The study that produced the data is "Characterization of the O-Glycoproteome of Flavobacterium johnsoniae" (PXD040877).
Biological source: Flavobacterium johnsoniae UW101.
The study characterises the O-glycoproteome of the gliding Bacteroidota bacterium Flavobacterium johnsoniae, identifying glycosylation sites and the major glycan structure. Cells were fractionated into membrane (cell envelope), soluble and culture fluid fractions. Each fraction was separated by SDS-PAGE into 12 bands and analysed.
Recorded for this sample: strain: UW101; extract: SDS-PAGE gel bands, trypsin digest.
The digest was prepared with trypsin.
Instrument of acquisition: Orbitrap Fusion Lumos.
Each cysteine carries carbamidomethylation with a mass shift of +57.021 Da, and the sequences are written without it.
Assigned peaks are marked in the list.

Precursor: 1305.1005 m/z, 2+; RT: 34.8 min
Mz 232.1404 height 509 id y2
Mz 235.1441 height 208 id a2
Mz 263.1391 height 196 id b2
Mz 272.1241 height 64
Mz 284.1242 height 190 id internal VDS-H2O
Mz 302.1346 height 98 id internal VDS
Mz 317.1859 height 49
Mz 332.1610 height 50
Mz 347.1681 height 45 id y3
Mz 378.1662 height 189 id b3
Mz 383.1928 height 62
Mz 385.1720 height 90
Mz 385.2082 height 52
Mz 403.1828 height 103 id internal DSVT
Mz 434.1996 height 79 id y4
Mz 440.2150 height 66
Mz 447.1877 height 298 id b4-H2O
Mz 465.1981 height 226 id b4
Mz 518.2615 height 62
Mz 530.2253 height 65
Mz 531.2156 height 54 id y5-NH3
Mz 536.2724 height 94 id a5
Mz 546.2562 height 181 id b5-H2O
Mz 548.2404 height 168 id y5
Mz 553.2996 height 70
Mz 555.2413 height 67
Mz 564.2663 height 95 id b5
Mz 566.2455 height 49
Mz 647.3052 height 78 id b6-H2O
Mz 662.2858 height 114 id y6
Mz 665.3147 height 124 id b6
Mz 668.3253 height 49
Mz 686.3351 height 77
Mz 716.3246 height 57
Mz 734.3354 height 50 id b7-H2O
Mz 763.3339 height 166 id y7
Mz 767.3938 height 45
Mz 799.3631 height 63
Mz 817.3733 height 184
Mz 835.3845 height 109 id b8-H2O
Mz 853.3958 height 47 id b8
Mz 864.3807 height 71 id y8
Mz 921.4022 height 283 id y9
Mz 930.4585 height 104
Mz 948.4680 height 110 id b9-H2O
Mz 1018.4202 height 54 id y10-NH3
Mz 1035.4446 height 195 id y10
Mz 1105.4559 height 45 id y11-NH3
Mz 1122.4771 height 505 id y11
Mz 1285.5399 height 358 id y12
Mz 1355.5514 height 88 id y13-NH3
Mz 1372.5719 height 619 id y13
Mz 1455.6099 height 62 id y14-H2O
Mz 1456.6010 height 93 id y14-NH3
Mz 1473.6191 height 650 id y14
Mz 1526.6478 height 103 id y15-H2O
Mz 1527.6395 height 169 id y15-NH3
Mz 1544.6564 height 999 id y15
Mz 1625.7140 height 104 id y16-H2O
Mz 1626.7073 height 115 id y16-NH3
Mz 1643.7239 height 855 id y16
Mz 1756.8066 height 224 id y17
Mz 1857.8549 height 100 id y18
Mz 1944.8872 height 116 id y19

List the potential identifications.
{"YVDSVTSTIVATSYSNGTTNNSDGR": "99%"}

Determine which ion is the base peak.
What appears at m/z 1544.6564 is y15, namely the last 15 residues (ATSYSNGTTNNSDGR), charge 1+.

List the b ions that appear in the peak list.
b2, b3, b4, b5, b6 and b8.